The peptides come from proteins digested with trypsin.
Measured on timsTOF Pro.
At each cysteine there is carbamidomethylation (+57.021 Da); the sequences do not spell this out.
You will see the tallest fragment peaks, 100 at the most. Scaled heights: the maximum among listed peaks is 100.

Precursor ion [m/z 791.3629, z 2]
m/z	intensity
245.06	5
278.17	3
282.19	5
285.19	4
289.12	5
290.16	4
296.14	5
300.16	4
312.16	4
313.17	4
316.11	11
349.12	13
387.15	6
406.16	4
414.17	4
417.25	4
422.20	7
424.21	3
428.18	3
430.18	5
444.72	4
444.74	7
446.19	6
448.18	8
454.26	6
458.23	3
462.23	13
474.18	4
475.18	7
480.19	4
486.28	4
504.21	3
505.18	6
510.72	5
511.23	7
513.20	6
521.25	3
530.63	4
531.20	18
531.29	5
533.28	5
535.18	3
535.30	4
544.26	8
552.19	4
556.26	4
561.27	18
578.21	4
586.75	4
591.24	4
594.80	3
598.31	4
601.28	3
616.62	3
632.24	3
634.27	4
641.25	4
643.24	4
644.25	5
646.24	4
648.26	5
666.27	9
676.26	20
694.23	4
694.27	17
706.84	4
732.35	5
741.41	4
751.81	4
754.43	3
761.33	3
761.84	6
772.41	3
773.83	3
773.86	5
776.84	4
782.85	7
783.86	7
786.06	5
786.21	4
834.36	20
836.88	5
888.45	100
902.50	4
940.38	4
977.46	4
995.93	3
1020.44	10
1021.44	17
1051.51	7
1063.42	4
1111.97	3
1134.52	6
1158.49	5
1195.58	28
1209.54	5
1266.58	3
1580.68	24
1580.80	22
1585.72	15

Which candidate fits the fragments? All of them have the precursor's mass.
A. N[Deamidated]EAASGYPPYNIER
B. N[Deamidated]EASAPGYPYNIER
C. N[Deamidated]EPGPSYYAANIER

Answer A: N[Deamidated]EAASGYPPYNIER. How many b and y ions does each candidate match? 11 for A, 4 for B and 2 for C.

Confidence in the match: almost certain, 98%
What each peak is: 417.25 (y3); 531.29 (y4); 888.45 (y7); 444.74 (y7^2+); 1051.51 (y8); 1195.58 (y10); 316.11 (b3); 387.15 (b4); 474.18 (b5); 531.20 (b6); 694.27 (b7); 513.20 (b6-18); 676.26 (b7-18); 446.19 (a5); 666.27 (a7); 782.85 (precursor-17^2+)